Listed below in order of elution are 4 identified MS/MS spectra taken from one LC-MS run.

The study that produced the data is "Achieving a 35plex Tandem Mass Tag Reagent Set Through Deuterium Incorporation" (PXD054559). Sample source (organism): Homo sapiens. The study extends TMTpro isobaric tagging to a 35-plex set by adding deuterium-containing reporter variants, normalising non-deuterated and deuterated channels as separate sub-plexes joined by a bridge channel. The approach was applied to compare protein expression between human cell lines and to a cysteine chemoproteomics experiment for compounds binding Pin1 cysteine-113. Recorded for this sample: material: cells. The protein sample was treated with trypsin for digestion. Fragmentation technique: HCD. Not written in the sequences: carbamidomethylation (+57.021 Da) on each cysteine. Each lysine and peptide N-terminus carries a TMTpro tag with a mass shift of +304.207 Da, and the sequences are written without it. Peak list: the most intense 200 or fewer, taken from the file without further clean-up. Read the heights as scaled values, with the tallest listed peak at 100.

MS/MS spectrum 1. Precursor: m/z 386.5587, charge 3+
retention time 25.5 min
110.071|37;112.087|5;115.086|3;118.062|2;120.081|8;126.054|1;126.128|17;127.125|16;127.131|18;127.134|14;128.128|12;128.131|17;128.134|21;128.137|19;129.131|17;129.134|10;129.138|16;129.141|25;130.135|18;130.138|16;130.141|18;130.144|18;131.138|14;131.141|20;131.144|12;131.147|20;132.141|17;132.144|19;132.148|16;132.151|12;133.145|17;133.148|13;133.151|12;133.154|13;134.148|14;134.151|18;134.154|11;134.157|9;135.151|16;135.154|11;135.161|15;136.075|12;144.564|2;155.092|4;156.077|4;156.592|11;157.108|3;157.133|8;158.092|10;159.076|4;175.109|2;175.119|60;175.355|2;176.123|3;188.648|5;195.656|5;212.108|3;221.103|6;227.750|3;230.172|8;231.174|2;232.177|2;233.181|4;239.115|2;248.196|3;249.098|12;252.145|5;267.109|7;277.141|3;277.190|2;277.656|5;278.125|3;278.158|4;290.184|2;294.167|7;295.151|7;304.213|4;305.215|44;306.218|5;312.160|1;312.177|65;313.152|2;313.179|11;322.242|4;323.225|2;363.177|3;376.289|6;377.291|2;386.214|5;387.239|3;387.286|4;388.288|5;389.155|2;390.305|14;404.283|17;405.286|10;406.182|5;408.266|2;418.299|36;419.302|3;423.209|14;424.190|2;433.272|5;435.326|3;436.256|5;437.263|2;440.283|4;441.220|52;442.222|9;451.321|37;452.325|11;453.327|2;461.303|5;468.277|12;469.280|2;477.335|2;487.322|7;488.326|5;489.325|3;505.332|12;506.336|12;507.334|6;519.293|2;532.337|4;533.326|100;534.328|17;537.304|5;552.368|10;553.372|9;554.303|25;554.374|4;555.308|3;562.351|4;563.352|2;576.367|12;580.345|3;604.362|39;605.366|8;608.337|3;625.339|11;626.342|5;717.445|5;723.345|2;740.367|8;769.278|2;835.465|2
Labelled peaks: 533.326 b2 | 312.177 y2 | 175.119 y1 | 441.220 y3 | 305.215 whole tag | 604.362 b3 | 110.071 imm(H) | 418.299 b1 | 129.141 reporter | 554.303 y4 | 128.134 reporter | 131.141 reporter | 131.147 reporter | 128.137 reporter | 132.144 reporter | 130.144 reporter | 127.131 reporter | 134.151 reporter | 130.135 reporter | 130.141 reporter | 133.145 reporter | 129.131 reporter | 534.328 b2 13C | 126.128 reporter | 128.131 reporter | 132.141 reporter | 132.148 reporter | 135.151 reporter | 127.125 reporter | 130.138 reporter | 129.138 reporter | 135.161 reporter | 390.305 a1 | 127.134 reporter | 131.138 reporter | 423.209 y3-H2O | 134.148 reporter | 133.148 reporter | 133.154 reporter | 131.144 reporter | 132.151 reporter | 128.128 reporter | 133.151 reporter | 505.332 a2 | 249.098 EH-H2O internal | 576.367 a3 | 625.339 y5 | 156.592 y2 2+ | 135.154 reporter | 313.179 y2 13C | 134.154 reporter | 158.092 y1-NH3 | 129.134 reporter | 134.157 reporter | 442.222 y3 13C | 740.367 y6 | 605.366 b3 13C | 294.167 y2-H2O | 267.109 EH internal | 295.151 y2-NH3 | 626.342 y5 13C | 277.656 y4 2+ | 306.218 whole tag 13C | 717.445 b4 | 112.087 imm(R-NH3) | 278.158 y4 2+ 13C | 212.108 y3-H2O 2+ | 157.108 y1-H2O | 176.123 y1 13C | 419.302 b1 13C | 555.308 y4 13C | 424.190 y3-NH3 | 239.115 EH-CO internal | 723.345 y6-NH3
Best match: LDALEHR 99%
PTMs: only the fixed ones; Calculated mass: 1156.6525 Da; Explained intensity: 77%; Residues whose order the peaks leave open: none

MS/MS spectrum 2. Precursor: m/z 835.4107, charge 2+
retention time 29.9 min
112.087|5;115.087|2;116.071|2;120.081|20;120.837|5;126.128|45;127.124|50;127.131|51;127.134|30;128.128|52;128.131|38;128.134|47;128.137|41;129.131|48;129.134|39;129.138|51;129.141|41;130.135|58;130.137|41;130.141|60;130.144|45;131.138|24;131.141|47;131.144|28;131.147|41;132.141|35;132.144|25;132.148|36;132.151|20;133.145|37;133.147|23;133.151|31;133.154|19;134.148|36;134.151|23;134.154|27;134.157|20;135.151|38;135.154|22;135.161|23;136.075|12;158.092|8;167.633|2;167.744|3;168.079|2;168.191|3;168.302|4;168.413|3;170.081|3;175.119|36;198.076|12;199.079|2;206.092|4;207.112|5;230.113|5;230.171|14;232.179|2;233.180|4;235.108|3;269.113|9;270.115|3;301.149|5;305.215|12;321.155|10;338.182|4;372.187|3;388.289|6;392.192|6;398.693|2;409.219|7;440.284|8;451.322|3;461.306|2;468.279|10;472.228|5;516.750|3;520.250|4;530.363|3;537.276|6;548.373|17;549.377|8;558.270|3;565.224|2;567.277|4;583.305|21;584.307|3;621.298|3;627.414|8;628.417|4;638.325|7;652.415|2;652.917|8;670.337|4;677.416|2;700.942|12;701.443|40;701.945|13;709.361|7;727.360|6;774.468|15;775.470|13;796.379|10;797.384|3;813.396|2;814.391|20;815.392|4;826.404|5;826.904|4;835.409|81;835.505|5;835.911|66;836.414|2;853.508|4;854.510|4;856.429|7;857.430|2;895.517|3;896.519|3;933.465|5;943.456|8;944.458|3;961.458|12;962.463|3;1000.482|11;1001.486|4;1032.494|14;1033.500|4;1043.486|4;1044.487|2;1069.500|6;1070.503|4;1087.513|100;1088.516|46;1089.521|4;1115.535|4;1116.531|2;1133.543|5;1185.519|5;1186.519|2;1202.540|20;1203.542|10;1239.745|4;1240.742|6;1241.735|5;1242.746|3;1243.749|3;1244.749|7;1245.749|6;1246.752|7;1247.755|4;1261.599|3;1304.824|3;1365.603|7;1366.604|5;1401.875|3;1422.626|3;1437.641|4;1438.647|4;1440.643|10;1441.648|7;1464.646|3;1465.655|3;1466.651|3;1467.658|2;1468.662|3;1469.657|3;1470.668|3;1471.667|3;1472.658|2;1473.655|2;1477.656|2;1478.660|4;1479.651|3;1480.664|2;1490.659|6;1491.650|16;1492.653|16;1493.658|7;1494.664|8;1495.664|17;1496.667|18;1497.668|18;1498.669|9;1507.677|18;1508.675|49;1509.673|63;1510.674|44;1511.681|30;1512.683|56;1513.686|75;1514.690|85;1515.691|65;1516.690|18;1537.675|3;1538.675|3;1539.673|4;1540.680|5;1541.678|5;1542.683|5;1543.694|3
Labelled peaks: 1087.513 y10 | 835.409 precursor 2+ | 835.911 precursor 2+ 13C | 130.141 reporter | 130.135 reporter | 128.128 reporter | 129.138 reporter | 127.131 reporter | 127.124 reporter | 129.131 reporter | 128.134 reporter | 131.141 reporter | 1088.516 y10 13C | 126.128 reporter | 130.144 reporter | 131.147 reporter | 129.141 reporter | 128.137 reporter | 130.137 reporter | 129.134 reporter | 128.131 reporter | 135.151 reporter | 133.145 reporter | 132.148 reporter | 175.119 y1 | 134.148 reporter | 132.141 reporter | 133.151 reporter | 127.134 reporter | 131.144 reporter | 134.154 reporter | 132.144 reporter | 131.138 reporter | 133.147 reporter | 135.161 reporter | 134.151 reporter | 135.154 reporter | 583.305 b2 | 132.151 reporter | 1202.540 y11 | 134.157 reporter | 814.391 b5 | 120.081 imm(F) | 133.154 reporter | 1032.494 b7 | 305.215 whole tag | 136.075 imm(Y) | 961.458 b6 | 1000.482 y9 | 796.379 b5-H2O | 321.155 y2-NH3 | 1203.542 y11 13C | 468.279 b1 | 158.092 y1-NH3 | 440.284 a1 | 943.456 y8 | 856.429 y7 | 409.219 y3 | 709.361 y6 | 638.325 y5 | 537.276 y4 | 1069.500 y10-H2O | 392.192 y3-NH3 | 727.360 b4 | 301.149 ATQ internal | 1133.543 b8 | 933.465 a6 | 1185.519 y11-NH3 | 112.087 imm(R-NH3) | 826.404 precursor-H2O 2+ | 338.182 y2 | 1089.521 y10 13C2 | 520.250 y4-NH3 | 1070.503 y10-H2O 13C | 1115.535 b8-H2O | 670.337 b3 | 815.392 b5 13C | 1033.500 b7 13C | 826.904 precursor-H2O 2+ 13C | 1001.486 y9 13C | 1478.660 b11-NH3 | 962.463 b6 13C | 1479.651 b11-NH3 13C | 1261.599 b9 | 944.458 y8 13C | 584.307 b2 13C | 621.298 y5-NH3 | 372.187 ATQA internal | 797.384 b5-H2O 13C | 1480.664 b11-NH3 13C2 | 836.414 precursor 2+ 13C2 | 1186.519 y11-NH3 13C | 857.430 y7 13C | 1116.531 b8-H2O 13C
Best match: YDSGSFATQAYR 99%
PTMs: only the fixed ones; Calculated mass: 1668.8068 Da; Explained intensity: 65%; Residues whose order the peaks leave open: none

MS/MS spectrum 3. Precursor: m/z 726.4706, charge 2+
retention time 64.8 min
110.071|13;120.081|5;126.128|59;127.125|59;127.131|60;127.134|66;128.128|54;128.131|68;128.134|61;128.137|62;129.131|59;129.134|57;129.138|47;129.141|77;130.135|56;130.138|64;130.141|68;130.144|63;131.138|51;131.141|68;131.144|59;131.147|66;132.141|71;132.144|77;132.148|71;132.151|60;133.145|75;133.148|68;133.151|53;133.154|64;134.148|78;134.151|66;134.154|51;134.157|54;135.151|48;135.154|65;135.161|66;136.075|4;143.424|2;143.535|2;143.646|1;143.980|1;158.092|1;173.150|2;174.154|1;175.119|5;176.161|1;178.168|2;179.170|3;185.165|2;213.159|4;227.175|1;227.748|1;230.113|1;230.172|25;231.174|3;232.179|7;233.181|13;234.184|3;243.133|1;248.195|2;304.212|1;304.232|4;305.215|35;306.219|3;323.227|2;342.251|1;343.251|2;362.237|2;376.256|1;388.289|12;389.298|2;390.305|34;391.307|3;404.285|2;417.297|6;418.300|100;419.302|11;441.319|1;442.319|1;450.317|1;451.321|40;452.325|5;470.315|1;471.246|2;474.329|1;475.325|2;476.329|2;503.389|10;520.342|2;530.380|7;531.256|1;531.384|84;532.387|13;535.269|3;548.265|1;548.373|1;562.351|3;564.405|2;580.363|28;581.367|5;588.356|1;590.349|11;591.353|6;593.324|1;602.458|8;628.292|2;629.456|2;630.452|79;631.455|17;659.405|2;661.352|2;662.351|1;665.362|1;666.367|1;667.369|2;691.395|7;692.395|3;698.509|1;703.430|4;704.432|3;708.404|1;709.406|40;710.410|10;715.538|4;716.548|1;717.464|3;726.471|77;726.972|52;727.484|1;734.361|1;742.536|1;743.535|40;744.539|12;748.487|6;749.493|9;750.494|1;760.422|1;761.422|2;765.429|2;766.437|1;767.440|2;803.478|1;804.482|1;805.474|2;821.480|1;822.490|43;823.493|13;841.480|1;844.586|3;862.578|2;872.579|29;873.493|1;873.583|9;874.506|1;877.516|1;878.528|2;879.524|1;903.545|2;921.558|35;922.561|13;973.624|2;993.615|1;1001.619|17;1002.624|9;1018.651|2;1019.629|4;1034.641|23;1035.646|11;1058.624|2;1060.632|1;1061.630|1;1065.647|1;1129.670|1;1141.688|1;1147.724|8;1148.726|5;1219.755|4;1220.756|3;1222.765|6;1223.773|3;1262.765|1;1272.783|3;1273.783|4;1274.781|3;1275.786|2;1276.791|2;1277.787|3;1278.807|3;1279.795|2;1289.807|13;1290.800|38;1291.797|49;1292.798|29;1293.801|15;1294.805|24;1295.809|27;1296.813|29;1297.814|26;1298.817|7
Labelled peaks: 418.300 b1 | 531.384 b2 | 630.452 b3 | 134.148 reporter | 726.471 precursor 2+ | 132.144 reporter | 129.141 reporter | 133.145 reporter | 132.141 reporter | 132.148 reporter | 133.148 reporter | 130.141 reporter | 128.131 reporter | 131.141 reporter | 131.147 reporter | 134.151 reporter | 135.161 reporter | 127.134 reporter | 135.154 reporter | 133.154 reporter | 130.138 reporter | 130.144 reporter | 128.137 reporter | 128.134 reporter | 127.131 reporter | 132.151 reporter | 127.125 reporter | 129.131 reporter | 131.144 reporter | 126.128 reporter | 129.134 reporter | 130.135 reporter | 128.128 reporter | 134.157 reporter | 133.151 reporter | 726.972 precursor 2+ 13C | 131.138 reporter | 134.154 reporter | 135.151 reporter | 129.138 reporter | 822.490 y4 | 451.321 y1 | 743.535 b4 | 709.406 y3 | 305.215 whole tag | 921.558 y5 | 390.305 a1 | 872.579 b5 | 580.363 y2 | 1034.641 y6 | 1001.619 b6 | 631.455 b3 13C | 922.561 y5 13C | 532.387 b2 13C | 823.493 y4 13C | 744.539 b4 13C | 419.302 b1 13C | 1035.646 y6 13C | 503.389 a2 | 710.410 y3 13C | 1002.624 b6 13C | 873.583 b5 13C | 602.458 a3 | 691.395 y3-H2O | 452.325 y1 13C | 581.367 y2 13C | 715.538 a4 | 213.159 IV internal | 562.351 y2-H2O | 306.219 whole tag 13C | 844.586 a5 | 717.464 precursor-H2O 2+ | 692.395 y3-H2O 13C | 391.307 a1 13C | 973.624 a6 | 185.165 IV-CO internal | 903.545 y5-H2O | 471.246 VIEE internal | 716.548 a4 13C | 804.482 y4-H2O | 243.133 IE internal
Best match: LIVIEEK 99%
PTMs: only the fixed ones; Calculated mass: 1450.9256 Da; Explained intensity: 85%; Residues whose order the peaks leave open: none

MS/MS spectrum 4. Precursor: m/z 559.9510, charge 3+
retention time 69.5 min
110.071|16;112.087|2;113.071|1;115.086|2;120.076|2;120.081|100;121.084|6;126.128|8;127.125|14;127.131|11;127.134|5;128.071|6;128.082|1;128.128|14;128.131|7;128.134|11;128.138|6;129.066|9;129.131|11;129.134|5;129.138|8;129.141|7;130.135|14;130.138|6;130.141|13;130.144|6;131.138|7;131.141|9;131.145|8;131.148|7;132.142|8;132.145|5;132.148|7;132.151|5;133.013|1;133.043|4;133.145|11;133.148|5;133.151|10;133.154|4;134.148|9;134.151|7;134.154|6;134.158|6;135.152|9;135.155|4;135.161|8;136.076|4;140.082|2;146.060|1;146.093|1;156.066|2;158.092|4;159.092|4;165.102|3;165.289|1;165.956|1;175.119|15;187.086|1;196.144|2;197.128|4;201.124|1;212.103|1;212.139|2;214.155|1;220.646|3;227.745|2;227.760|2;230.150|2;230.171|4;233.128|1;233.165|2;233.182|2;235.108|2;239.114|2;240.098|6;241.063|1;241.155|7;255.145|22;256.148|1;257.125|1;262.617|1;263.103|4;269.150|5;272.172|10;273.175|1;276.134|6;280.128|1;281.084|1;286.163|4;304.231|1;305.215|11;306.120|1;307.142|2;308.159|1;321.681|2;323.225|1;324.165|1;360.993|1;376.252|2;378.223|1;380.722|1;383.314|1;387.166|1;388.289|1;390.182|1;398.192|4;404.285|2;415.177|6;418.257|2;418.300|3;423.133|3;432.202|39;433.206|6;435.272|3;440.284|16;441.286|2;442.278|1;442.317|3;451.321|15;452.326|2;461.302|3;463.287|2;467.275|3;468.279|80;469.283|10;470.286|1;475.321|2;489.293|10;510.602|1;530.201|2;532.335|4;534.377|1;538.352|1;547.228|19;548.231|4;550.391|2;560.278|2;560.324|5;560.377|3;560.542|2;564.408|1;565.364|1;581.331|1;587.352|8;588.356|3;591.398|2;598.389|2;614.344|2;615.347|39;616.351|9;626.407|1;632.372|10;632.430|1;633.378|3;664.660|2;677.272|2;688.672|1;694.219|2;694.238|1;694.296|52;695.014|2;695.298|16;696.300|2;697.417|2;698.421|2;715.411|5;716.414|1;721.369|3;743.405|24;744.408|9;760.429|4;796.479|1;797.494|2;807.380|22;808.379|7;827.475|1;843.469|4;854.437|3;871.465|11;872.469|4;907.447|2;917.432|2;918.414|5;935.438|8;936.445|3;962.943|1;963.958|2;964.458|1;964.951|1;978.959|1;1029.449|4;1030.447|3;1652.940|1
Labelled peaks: 120.081 imm(F) | 468.279 b1 | 694.296 y5 | 432.202 y3 | 615.347 b2 | 743.405 b3 | 255.145 y2-NH3 | 807.380 y6 | 547.228 y4 | 695.298 y5 13C | 440.284 a1 | 175.119 y1 | 128.128 reporter | 130.135 reporter | 127.125 reporter | 130.141 reporter | 305.215 whole tag | 127.131 reporter | 871.465 b4 | 128.134 reporter | 133.145 reporter | 129.131 reporter | 469.283 b1 13C | 272.172 y2 | 133.151 reporter | 616.351 b2 13C | 135.152 reporter | 134.148 reporter | 744.408 b3 13C | 131.141 reporter | 129.138 reporter | 126.128 reporter | 587.352 a2 | 135.161 reporter | 132.142 reporter | 131.145 reporter | 935.438 y7 | 132.148 reporter | 131.148 reporter | 131.138 reporter | 129.141 reporter | 134.151 reporter | 128.131 reporter | 808.379 y6 13C | 130.144 reporter | 134.158 reporter | 134.154 reporter | 130.138 reporter | 128.138 reporter | 121.084 imm(F) 13C | 433.206 y3 13C | 415.177 y3-NH3 | 276.134 FQ internal | 133.148 reporter | 918.414 y7-NH3 | 129.134 reporter | 715.411 a3 | 127.134 reporter | 132.145 reporter | 132.151 reporter | 133.043 imm(C(cam)) | 135.155 reporter | 133.154 reporter | 136.076 imm(Y) | 843.469 a4 | 872.469 b4 13C | 548.231 y4 13C | 158.092 y1-NH3 | 263.103 FD internal | 936.445 y7 13C | 588.356 a2 13C | 854.437 b4-NH3 | 423.133 FDC internal | 235.108 FD-CO internal | 917.432 y7-H2O | 677.272 y5-NH3 | 112.087 imm(R-NH3) | 696.300 y5 13C2 | 530.201 y4-NH3 | 441.286 a1 13C | 256.148 y2-NH3 13C | 716.414 a3 13C | 257.125 QQ internal | 470.286 b1 13C2 | 273.175 y2 13C
Best match: YFQQIFDCPR 99%
PTMs: only the fixed ones; Calculated mass: 1676.8306 Da; Explained intensity: 77%; Residues whose order the peaks leave open: none